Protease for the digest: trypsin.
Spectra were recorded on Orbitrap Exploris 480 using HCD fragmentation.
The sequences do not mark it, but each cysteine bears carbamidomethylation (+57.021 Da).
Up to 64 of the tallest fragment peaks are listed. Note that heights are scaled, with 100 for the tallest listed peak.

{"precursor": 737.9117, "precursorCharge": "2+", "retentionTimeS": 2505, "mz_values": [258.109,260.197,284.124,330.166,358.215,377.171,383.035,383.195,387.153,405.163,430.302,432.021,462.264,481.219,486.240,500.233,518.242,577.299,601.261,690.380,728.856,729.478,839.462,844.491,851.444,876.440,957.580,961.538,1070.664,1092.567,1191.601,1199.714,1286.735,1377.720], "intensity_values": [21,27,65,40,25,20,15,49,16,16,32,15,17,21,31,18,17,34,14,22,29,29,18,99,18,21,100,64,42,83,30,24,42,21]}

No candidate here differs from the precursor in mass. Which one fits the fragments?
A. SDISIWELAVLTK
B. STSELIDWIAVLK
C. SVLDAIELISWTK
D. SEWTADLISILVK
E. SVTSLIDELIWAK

STSELIDWIAVLK, labeled B. In terms of matched b and y ions, the counts are 0 for A, 9 for B, 0 for C, 0 for D and 0 for E.

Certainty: almost certain
Peak annotations: 258.109: b3-H2O; 260.197: y2; 330.166: SEL internal; 387.153: b4-H2O; 405.163: b4; 430.302: y4; 500.233: b5-H2O; 518.242: b5; 844.491: y7; 957.580: y8; 1070.664: y9; 1199.714: y10; 1286.735: y11